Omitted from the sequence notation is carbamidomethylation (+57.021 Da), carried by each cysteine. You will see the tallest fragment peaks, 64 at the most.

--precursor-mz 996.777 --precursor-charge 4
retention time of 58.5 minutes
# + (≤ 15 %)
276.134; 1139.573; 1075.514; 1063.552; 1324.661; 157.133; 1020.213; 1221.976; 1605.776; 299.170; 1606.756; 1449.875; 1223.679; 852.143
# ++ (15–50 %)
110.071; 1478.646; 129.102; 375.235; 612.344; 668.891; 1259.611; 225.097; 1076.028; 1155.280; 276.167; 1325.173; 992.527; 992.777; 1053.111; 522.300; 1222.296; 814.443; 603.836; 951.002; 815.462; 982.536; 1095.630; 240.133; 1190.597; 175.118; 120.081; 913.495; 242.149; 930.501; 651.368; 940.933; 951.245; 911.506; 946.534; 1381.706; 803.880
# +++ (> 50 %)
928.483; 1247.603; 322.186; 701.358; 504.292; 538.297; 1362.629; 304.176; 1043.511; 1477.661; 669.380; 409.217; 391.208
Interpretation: AIHSIFKNAIQLLQEKGLVFQKDDGFDNLYYVTR (prob. 0.99)
Modifications: none; Molecular formula: C184H283N47O52; Calculated monoisotopic mass: 3983.0945 Da; Share of listed intensity explained: 81%; Backbone bonds with an ion: 27 of 33; Protein match: CST complex subunit STN1 (STN1, Q9H668); Organism: Homo sapiens; Measured neutral mass: 3983.079 Da
Fragment ions: immonium H = 110.071 | immonium F = 120.081 | a2 = 157.133 | y1 = 175.118 | int. HS = 225.097 | int. IQ = 242.149 | int. FQ = 276.134 | y2 = 276.167 | int. NAI = 299.170 | b3-H2O = 304.176 | b3 = 322.186 | y3 = 375.235 | b4-H2O = 391.208 | b4 = 409.217 | b5-H2O = 504.292 | b5 = 522.300 | y4 = 538.297 | b11-NH3++ = 603.836 | b11++ = 612.344 | b6-H2O = 651.368 | b12++ = 668.891 | b6 = 669.380 | y5 = 701.358 | y6 = 814.443 | b8 = 911.506 | y7 = 928.483 | y15++ = 940.933 | b17++ = 946.534 | b9 = 982.536 | prec-NH3++++ = 992.527 | prec-NH3++++ M+1 = 992.777 | y8 = 1043.511 | y18++ = 1075.514 | b10 = 1095.630 | y19++ = 1139.573 | y9 = 1190.597 | b11 = 1223.679 | y10 = 1247.603 | y21-NH3++ = 1259.611 | y22++ = 1324.661 | y22++ M+1 = 1325.173 | y11 = 1362.629 | b13 = 1449.875 | y12 = 1477.661 | y13 = 1605.776

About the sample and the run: Organism(s): Homo sapiens. Digestion: trypsin. Precursors were fragmented using HCD.